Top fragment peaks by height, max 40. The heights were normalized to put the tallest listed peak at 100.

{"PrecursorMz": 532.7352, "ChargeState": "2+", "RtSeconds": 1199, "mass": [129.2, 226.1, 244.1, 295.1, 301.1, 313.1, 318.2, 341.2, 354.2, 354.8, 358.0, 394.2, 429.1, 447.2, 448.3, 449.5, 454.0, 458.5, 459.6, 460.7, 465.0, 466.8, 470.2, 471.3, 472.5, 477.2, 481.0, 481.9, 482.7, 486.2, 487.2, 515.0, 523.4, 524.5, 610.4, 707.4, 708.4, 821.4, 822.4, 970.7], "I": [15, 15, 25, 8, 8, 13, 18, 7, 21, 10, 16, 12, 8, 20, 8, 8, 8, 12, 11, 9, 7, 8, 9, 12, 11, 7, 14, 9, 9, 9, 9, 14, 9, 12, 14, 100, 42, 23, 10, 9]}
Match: GGENPYEGNK
ID confidence: 0.99
PTMs: none
Matched intensity: 61%
Bond coverage: 5 of 9
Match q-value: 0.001
Precursor neutral mass: 1063.456 Da
Residues the ladder does not order: G1-E3, G8-K10
Fragment ions: y3 +GNK 318.2, y4 +E 447.2, y5 +Y 610.4, y6 +P 707.4, y6++ 354.2, y7 +N 821.4, b3 +GGE 244.1, b4 +N 358.0, y1-H2O 129.2, y3-NH3 301.1, y4-H2O 429.1, y8-H2O++ 466.8, b3-H2O 226.1, b4-NH3 341.2, y4 isotope 448.3, y6 isotope 708.4, y7 isotope 822.4

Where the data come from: Enzyme used for proteolysis: trypsin. Setup: Orbitrap Fusion, HCD. Fragment m/z values are accurate only to about 0.5.